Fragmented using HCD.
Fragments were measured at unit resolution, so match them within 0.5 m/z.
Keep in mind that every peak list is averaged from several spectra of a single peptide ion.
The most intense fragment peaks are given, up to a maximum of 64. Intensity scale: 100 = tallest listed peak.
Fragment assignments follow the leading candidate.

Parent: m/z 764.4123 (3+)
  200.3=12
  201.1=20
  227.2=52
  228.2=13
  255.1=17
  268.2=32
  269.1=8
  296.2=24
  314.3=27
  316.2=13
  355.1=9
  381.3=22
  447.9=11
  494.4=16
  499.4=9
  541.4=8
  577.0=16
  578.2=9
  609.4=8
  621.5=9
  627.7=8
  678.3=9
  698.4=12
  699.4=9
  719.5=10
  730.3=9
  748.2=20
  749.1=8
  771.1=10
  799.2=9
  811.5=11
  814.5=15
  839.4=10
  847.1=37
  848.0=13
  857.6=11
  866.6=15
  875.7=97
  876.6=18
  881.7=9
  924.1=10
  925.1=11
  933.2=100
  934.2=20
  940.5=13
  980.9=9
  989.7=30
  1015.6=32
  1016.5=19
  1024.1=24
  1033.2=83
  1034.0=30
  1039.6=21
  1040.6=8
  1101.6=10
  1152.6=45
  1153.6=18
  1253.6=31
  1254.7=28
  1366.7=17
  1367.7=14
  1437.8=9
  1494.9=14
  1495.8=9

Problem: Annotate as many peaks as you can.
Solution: 381.3 y3; 494.4 y4; 609.4 y5; 857.6 y7; 1015.6 y9; 1152.6 y10; 577.0 y10^2+; 1253.6 y11; 627.7 y11^2+; 1366.7 y12; 1437.8 y13; 719.5 y13^2+; 1494.9 y14; 748.2 y14^2+; 847.1 y16^2+; 875.7 y17^2+; 933.2 y18^2+; 989.7 y19^2+; 1033.2 y20^2+; 227.2 b2; 314.3 b3; 940.5 y8-H2O; 866.6 y17-H2O^2+; 924.1 y18-H2O^2+; 1024.1 y20-H2O^2+; 1016.5 y9 isotope; 1153.6 y10 isotope; 1254.7 y11 isotope; 1367.7 y12 isotope; 1495.8 y14 isotope

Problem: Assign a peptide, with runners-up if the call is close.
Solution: LLSLDGPTGALTHGTFTDLL[Label:13C(6)]DK
Confidence: near certain, 99%

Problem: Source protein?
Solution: S-adenosylmethionine:tRNA ribosyltransferase-isomerase (queA, P0A7F9), residues 28 to 49.